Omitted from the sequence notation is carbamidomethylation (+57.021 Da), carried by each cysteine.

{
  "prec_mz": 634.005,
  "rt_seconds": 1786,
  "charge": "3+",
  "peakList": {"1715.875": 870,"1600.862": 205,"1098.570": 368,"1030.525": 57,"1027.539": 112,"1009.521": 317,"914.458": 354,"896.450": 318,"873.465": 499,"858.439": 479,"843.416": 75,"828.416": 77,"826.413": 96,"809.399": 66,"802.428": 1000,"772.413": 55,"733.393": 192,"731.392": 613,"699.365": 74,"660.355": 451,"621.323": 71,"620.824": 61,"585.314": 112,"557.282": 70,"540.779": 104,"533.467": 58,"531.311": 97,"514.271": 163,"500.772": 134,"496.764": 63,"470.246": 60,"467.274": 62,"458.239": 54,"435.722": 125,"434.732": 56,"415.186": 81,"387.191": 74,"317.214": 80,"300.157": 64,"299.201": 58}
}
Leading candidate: ALDGGKPSTSLAAAEDVVAK
P(correct): 99%
Modifications: none | Chemical formula: C81H138N22O30 | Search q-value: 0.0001 | From protein: Zinc ribbon domain protein (CCNA_02211, A0A0H3CA43) | Protein positions: 130-149 | Taxon: Caulobacter vibrioides | Order taken from the database: A1-L2, G5-S10, D16-V17, V18-K20
Matched peaks: b3 (300.16) | y3 (317.21) | b11^2+ (514.27) | y5 (531.31) | b12-H2O^2+ (540.78) | b13^2+ (585.31) | b14^2+ (620.82) | b14^2+ 13C (621.32) | y6 (660.36) | y7 (731.39) | y16^2+ (772.41) | y8 (802.43) | b9-H2O (809.40) | y18^2+ (858.44) | y9 (873.47) | b10-H2O (896.45) | b10 (914.46) | b11-H2O (1009.52) | b11 (1027.54) | b12 (1098.57) | y17 (1600.86) | y18 (1715.88)

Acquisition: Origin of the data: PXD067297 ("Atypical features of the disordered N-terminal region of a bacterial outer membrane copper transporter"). Origin (species): Caulobacter vibrioides NA1000. Experimental condition: strain: NA1000; medium: PYE. Digestion of the proteins employed trypsin. For these measurements the instrument was timsTOF Pro.